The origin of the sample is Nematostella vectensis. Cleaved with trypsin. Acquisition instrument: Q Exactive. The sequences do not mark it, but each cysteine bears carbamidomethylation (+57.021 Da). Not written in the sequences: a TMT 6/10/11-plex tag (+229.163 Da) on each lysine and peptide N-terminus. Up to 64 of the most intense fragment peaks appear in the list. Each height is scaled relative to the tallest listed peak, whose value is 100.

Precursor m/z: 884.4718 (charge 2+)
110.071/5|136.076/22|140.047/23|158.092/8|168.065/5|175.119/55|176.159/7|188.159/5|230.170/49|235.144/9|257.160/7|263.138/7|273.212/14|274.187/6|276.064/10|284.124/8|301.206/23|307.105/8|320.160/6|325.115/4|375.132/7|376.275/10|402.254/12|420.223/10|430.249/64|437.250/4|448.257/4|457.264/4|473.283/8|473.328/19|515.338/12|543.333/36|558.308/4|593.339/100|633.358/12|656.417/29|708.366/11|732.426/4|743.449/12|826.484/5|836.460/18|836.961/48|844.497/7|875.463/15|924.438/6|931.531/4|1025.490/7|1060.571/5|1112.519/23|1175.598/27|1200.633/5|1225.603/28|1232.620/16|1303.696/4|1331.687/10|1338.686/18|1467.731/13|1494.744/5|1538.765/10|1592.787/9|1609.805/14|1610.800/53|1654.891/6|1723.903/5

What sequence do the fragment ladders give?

The precursor is at m/z 884.4718, its charge is 2+, and its neutral mass is 1766.929 Da.

Stepping through the y ions from the C-terminus, beginning from water plus a proton (19.018):
y1 175.119: +156.101 = R
y2 274.187: +99.068 = V
y3 437.250: +163.063 = Y
y 593.339: +156.089 = a gap (could be R, or G + V, in either order)
y 708.366: +115.027 = D
y 924.438: +216.072 = a gap (could be D + T, or E + S, in either order)
y 1025.490: +101.052 = T
y 1112.519: +87.029 = S
y 1225.603: +113.084 = L/I
y 1338.686: +113.083 = L/I
y 1467.731: +129.045 = E
Step from the last y ion to MH+: 300.21 = A with the terminal +229.16

b series, read from the N-terminus, starting from a proton (1.007):
b1 301.206: +300.199 = A with the terminal +229.16
b2 430.249: +129.043 = E
b3 543.333: +113.084 = L/I
b4 656.417: +113.084 = L/I
b5 743.449: +87.032 = S
b6 844.497: +101.048 = T
b7 931.531: +87.034 = S
b8 1060.571: +129.040 = E
b9 1175.598: +115.027 = D
b10 1232.620: +57.022 = G
b11 1331.687: +99.067 = V
b12 1494.744: +163.057 = Y
Step from the last b ion to MH+ less water: 255.18 = a gap (could be R + V, in either order)

The peptide matched here is AEILSTSEDGVYVR; its mass is calculated as 1766.925 Da. The steps do not tell L from I, so the letters chosen there are not shown by the ladders.

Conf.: 0.99
Fragment assignments: 136.076 (imm Y), 158.092 (y1-NH3), 175.119 (y1), 230.170 (cleaved tag), 235.144 (internal-VY-CO), 257.160 (y2-NH3), 263.138 (internal-VY), 273.212 (a1), 274.187 (y2), 301.206 (b1), 320.160 (internal-GVY), 402.254 (a2), 420.223 (y3-NH3), 430.249 (b2), 437.250 (y3), 515.338 (a3), 543.333 (b3), 593.339 (y5), 656.417 (b4), 708.366 (y6), 743.449 (b5), 826.484 (b6-H2O), 844.497 (b6), 875.463 (p-H2O 2+), 924.438 (y8), 931.531 (b7), 1025.490 (y9), 1060.571 (b8), 1112.519 (y10), 1175.598 (b9), 1225.603 (y11), 1232.620 (b10), 1303.696 (a11), 1331.687 (b11), 1338.686 (y12), 1467.731 (y13), 1494.744 (b12)